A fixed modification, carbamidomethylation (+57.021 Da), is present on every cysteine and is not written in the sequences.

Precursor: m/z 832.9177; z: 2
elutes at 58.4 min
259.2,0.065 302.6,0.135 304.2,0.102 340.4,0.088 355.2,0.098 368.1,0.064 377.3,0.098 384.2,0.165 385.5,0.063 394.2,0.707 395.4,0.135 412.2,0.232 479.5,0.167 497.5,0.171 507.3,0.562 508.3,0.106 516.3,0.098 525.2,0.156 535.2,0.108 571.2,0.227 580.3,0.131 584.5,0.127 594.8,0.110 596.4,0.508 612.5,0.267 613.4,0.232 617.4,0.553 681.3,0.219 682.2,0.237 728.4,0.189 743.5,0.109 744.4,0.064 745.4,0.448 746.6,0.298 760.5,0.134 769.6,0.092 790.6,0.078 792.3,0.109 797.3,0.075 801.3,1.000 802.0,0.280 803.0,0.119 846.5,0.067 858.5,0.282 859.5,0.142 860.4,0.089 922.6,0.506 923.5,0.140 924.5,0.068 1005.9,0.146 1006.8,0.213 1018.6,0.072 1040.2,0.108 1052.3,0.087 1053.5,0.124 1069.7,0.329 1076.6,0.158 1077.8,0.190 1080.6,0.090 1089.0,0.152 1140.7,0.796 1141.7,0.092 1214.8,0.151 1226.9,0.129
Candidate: (-17.03)-QQATIAFLKTEM(+15.99)ER - 0.99
Elemental formula: C72H117N19O24S | Precursor mass error: -1.9 ppm | Cleavages seen: 8 of 13 | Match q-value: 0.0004 | Measured neutral mass: 1663.821 Da
Peak annotations:
259.2,0.065(?) 302.6,0.135(?) 304.2,0.102(y2) 340.4,0.088(?) 355.2,0.098(?) 368.1,0.064(?) 377.3,0.098(?) 384.2,0.165(a4) 385.5,0.063(?) 394.2,0.707(b4-18) 395.4,0.135(?) 412.2,0.232(b4) 479.5,0.167(?) 497.5,0.171(?) 507.3,0.562(b5-18) 508.3,0.106(?) 516.3,0.098(?) 525.2,0.156(?) 535.2,0.108(?) 571.2,0.227(y9(2+)) 580.3,0.131(y4) 584.5,0.127(?) 594.8,0.110(?) 596.4,0.508(b6) 612.5,0.267(?) 613.4,0.232(?) 617.4,0.553(?) 681.3,0.219(y5) 682.2,0.237(?) 728.4,0.189(?) 743.5,0.109(b7) 744.4,0.064(b7 13C) 745.4,0.448(?) 746.6,0.298(?) 760.5,0.134(?) 769.6,0.092(?) 790.6,0.078(?) 792.3,0.109(?) 797.3,0.075(?) 801.3,1.000(?) 802.0,0.280(?) 803.0,0.119(?) 846.5,0.067(?) 858.5,0.282(?) 859.5,0.142(?) 860.4,0.089(?) 922.6,0.506(y7) 923.5,0.140(y7 13C) 924.5,0.068(?) 1005.9,0.146(?) 1006.8,0.213(?) 1018.6,0.072(?) 1040.2,0.108(?) 1052.3,0.087(?) 1053.5,0.124(?) 1069.7,0.329(y8) 1076.6,0.158(?) 1077.8,0.190(?) 1080.6,0.090(?) 1089.0,0.152(?) 1140.7,0.796(y9) 1141.7,0.092(y9 13C) 1214.8,0.151(b11) 1226.9,0.129(?)

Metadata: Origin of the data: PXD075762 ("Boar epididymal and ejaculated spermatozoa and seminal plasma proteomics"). The sample was obtained from Sus scrofa domesticus. The sample: strain: Pietrain; material: epididymal spermatozoa; health: mature fertile; fraction: gel band 16; extract: SDS extraction, SDS-PAGE in-gel tryptic digest. Proteins were cut into peptides with trypsin. Spectra from LTQ Orbitrap Velos, fragmentation method CID. Fragment masses are of low resolution, good to about 0.5 m/z.